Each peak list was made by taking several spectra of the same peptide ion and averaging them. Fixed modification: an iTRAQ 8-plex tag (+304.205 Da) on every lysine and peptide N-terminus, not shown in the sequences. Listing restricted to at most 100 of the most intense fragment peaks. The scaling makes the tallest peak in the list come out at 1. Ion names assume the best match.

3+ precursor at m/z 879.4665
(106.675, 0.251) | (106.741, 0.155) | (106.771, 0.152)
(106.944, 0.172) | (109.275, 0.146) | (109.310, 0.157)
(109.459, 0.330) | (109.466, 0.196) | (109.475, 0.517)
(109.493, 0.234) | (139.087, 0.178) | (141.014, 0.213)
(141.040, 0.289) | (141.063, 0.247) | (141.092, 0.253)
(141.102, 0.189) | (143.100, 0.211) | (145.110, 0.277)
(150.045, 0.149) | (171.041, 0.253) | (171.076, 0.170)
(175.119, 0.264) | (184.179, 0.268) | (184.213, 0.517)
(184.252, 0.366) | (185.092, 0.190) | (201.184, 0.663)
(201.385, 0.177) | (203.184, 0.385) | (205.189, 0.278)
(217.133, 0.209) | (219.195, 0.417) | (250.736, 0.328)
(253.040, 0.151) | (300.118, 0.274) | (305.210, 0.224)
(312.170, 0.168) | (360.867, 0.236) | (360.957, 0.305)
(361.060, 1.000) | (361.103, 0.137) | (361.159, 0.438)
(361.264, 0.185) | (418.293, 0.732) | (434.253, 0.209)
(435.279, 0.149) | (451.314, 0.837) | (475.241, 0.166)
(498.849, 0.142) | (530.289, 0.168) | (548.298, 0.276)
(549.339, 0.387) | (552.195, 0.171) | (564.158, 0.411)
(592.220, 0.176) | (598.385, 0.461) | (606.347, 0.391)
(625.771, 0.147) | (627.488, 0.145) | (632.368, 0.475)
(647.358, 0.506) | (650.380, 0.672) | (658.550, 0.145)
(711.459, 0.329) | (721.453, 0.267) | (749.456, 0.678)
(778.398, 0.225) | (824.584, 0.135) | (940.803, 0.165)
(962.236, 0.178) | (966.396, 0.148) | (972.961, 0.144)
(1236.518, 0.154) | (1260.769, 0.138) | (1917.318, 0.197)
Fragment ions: 451.31 [y1 +K], 598.39 [y2 +F], 711.46 [y3 +L], 418.29 [b1 +L], 549.34 [b2 +M], 650.38 [b3 +T], 749.46 [b4 +V], 632.37 [b3-H2O], 721.45 [a4], 300.12 [internal PSD], 305.21 [intact tag]
Interpretation: LMTVPSDSTTGSSGNWLFK (90%)
Chemical formula: C103[13C]14H186N28[15N]2O36S
Calculated mass: 2635.3777 Da
Species: Arabidopsis thaliana

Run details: Organism of origin: Arabidopsis thaliana. Fragmentation method: HCD.